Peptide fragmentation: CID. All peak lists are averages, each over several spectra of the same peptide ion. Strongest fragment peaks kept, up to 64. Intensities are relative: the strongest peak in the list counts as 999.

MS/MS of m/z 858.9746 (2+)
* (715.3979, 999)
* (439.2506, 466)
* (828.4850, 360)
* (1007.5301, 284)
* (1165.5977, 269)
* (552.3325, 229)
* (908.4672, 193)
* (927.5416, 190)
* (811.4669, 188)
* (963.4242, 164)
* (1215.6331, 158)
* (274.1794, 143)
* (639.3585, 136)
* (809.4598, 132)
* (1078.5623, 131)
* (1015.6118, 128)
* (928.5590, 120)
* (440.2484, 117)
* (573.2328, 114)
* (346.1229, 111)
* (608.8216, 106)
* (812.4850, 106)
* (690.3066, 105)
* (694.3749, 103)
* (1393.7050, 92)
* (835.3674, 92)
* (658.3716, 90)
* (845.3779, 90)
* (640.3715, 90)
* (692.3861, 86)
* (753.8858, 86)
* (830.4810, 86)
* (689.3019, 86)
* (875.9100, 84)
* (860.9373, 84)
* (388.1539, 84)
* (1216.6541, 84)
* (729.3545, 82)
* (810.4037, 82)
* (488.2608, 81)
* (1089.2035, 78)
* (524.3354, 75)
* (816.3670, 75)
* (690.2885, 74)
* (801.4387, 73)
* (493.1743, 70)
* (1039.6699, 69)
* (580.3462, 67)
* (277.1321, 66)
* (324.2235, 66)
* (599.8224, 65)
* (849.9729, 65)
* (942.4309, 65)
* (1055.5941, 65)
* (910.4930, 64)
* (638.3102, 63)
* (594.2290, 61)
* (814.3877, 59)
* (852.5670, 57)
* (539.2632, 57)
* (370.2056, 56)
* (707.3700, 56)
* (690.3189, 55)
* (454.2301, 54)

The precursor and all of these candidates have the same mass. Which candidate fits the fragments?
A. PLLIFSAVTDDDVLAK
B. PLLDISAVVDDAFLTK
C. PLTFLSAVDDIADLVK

Candidate B. Matched fragment ions of the b and y series: 4 for A, 12 for B and 1 for C.

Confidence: very strong, 99%
Assignments: 439.2506 -> b4 | 1007.5301 -> y9 | 1165.5977 -> y11 | 552.3325 -> b5 | 908.4672 -> y8 | 639.3585 -> b6 | 809.4598 -> b8 | 1078.5623 -> y10 | 440.2484 -> b4 isotope | 694.3749 -> y6 | 1393.7050 -> y13 | 640.3715 -> b6 isotope | 692.3861 -> b7-H2O | 753.8858 -> y14++ | 524.3354 -> a5 | 801.4387 -> y15-H2O++ | 324.2235 -> b3 | 849.9729 -> prec-H2O++